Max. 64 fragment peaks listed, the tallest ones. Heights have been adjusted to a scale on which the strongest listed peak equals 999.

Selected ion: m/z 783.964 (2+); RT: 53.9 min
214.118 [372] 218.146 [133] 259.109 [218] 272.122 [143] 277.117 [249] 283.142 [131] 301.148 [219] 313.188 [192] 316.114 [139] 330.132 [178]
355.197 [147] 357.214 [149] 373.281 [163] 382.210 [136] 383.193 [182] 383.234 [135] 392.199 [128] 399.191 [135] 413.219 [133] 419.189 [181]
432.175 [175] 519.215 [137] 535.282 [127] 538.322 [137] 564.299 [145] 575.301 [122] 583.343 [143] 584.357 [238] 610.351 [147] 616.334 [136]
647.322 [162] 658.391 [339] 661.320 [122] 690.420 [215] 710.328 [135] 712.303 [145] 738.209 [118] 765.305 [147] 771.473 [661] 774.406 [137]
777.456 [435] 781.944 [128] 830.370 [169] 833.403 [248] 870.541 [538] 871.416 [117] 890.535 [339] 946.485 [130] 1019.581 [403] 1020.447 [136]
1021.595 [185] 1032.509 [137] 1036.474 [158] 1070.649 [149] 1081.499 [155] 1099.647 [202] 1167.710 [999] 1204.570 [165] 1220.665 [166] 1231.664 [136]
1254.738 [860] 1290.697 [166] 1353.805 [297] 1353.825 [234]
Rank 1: VNVSPSLVLELLQR, 0.99
Elemental formula: C70H123N19O21 | Explained intensity: 40% | Cleavages seen: 7 of 13 | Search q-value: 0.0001 | Protein: AP-4 complex subunit mu (AP4M, Q9SB50) | Position in protein: 75-88 | Observed mass: 1565.913 Da
Fragment annotation:
658.391: y5
771.473: y6
870.541: y7
1070.649: y9
1167.710: y10
584.357: y10^2
1254.738: y11
1353.805: y12
214.118: b2
313.188: b3
382.210: b4-18
383.193: b4-17
272.122: int(SPS)
283.142: int(NVS-18)
301.148: int(NVS)

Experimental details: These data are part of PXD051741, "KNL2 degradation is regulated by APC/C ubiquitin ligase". The sample comes from Arabidopsis thaliana. Recorded for this sample: extract: IgG bead affinity purification, in-gel tryptic digest. The digestion used trypsin. MS/MS acquired on maXis.